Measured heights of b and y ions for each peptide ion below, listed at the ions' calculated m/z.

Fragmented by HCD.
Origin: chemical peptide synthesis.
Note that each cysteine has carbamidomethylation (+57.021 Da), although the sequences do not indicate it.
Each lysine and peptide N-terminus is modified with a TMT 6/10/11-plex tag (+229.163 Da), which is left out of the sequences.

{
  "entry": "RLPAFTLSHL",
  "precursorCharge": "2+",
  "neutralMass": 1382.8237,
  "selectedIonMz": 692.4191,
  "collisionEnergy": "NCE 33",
  "peaks": [[1115.677, 56, "b8"], [1028.645, 21, "b7"], [998.567, 7, "y9"], [915.561, 9, "b6"], [885.483, 6, "y8"], [814.514, 7, "b5"], [626.872, 100, "b9^2"], [558.342, 47, "b8^2"], [514.826, 18, "b7^2"], [499.355, 8, "b2"], [469.277, 7, "y4"], [458.284, 7, "b6^2"], [386.271, 7, "b1"], [356.193, 30, "y3"], [269.161, 73, "y2"]]
}

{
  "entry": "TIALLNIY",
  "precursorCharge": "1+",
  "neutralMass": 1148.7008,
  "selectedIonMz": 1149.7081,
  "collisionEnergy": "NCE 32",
  "peaks": [[968.634, 29, "b7"], [855.550, 81, "b6"], [741.507, 67, "b5"], [628.423, 100, "b4"], [515.339, 79, "b3"], [444.302, 29, "b2"], [331.218, 18, "b1"]]
}

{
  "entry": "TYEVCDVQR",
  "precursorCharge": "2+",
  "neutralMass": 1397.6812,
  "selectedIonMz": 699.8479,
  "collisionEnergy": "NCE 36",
  "peaks": [[1224.577, 14, "b8"], [1096.518, 12, "b7"], [1068.478, 26, "y8"], [997.450, 93, "b6"], [905.415, 11, "y7"], [882.423, 10, "b5"], [776.372, 22, "y6"], [722.392, 35, "b4"], [677.304, 8, "y5"], [623.324, 58, "b3"], [517.273, 7, "y4"], [494.281, 14, "b2"], [402.246, 100, "y3"], [331.218, 28, "b1"], [303.178, 9, "y2"], [175.119, 61, "y1"]]
}